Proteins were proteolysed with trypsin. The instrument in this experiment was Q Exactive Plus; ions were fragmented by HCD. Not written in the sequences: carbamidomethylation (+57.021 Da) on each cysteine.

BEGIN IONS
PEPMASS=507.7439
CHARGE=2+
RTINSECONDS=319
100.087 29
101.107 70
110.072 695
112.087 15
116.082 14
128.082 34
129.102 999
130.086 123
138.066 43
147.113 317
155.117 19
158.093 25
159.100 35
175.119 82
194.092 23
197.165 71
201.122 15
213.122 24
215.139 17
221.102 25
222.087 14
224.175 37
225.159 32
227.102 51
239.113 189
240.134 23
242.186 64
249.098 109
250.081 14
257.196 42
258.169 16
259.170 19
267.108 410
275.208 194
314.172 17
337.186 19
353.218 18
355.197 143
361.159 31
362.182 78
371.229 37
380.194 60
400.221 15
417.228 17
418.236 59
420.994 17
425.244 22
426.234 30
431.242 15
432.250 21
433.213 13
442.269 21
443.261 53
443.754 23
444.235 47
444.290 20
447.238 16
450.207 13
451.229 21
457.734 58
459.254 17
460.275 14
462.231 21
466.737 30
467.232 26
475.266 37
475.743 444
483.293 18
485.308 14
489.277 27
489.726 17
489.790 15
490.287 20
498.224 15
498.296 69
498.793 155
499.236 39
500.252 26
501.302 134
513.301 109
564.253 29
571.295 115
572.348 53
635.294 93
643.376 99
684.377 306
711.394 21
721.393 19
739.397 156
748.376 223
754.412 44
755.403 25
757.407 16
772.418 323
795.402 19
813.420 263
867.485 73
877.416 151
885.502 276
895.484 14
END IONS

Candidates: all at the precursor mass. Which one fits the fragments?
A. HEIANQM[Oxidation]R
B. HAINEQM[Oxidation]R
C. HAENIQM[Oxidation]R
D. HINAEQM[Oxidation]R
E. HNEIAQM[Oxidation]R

Final answer: A, HEIANQM[Oxidation]R. b and y ions matched: 9 for A, 3 for B, 3 for C, 3 for D and 3 for E.

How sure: almost certain, 99%
Fragment assignments:
110.072 → imm H
112.087 → imm R-17
158.093 → y1-17
175.119 → y1
239.113 → a2
249.098 → b2-18
267.108 → b2
314.172 → int EIA
362.182 → b3-18
380.194 → b3
433.213 → b4-18
450.207 → y3
451.229 → b4
475.743 → precursor-64^2
499.236 → precursor-17^2
564.253 → y4
571.295 → y5-64
635.294 → y5
684.377 → y6-64
748.376 → y6
813.420 → y7-64
877.416 → y7